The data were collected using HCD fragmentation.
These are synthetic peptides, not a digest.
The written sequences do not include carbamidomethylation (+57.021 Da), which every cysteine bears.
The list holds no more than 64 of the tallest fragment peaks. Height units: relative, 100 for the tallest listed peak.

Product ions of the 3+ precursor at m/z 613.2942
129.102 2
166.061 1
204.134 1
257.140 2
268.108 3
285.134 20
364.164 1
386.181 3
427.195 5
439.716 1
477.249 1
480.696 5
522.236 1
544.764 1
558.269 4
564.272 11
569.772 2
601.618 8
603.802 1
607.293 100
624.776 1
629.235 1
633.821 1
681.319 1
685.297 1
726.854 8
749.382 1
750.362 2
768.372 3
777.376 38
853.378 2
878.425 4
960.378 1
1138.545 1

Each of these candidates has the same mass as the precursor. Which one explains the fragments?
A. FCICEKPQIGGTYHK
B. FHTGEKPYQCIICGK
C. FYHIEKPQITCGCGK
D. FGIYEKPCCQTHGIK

Pick B, FHTGEKPYQCIICGK. b and y ions that find a matching peak: 0 for A, 16 for B, 2 for C and 0 for D.

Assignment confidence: 0.99
Ion assignments:
mz,ion
607.293,parent-H2O^3+
777.376,y13^2+
285.134,b2
564.272,y14^3+
726.854,y12^2+
878.425,y7
386.181,b3
768.372,y13-H2O^2+
257.140,a2
129.102,y1-H2O
750.362,y6
569.772,y9^2+
439.716,y7^2+
1138.545,y9
364.164,y3
477.249,y4
633.821,y10^2+
681.319,b11^2+
544.764,b9^2+
624.776,b10^2+
204.134,y2